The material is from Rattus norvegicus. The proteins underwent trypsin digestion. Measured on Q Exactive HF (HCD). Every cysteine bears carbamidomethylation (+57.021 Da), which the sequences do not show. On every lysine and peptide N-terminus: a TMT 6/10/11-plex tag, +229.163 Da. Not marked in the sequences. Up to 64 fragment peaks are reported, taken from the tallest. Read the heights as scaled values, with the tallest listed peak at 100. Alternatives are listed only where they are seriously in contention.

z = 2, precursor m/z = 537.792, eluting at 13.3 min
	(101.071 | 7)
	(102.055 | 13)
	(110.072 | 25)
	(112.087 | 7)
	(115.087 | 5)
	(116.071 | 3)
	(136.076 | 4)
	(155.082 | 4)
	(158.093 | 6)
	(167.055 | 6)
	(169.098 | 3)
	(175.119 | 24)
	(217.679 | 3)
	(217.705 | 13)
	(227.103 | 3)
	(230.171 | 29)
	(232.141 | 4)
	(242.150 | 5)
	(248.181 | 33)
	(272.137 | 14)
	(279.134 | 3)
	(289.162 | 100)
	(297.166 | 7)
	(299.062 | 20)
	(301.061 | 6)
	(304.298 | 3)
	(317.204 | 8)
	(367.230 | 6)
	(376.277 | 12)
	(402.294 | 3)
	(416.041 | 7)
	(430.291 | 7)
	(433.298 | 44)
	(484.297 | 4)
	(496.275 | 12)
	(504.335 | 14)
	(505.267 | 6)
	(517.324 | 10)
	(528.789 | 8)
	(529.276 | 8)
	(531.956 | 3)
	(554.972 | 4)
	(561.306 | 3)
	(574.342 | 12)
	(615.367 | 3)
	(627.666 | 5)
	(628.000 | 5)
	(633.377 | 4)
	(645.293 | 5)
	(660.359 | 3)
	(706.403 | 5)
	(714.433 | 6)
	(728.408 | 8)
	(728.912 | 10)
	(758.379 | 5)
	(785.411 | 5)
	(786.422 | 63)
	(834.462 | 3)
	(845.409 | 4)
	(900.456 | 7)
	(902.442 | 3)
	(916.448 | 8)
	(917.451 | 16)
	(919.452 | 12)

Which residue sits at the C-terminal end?
R, arginine.

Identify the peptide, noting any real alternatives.
SLSGPDNR
Confidence: 95%

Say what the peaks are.
immonium R-NH3 112.087 | y1-NH3 158.093 | y1 175.119 | intact tag 230.171 | y2-NH3 272.137 | y2 289.162 | b1 317.204 | a2 402.294 | b2 430.291 | b3 517.324 | prec-H2O^2 528.789 | prec-NH3^2 529.276 | b4 574.342 | y6 645.293 | y7 758.379 | b6 786.422 | b7 900.456

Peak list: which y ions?
y1, y2, y6 and y7.

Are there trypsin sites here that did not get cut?
It has none.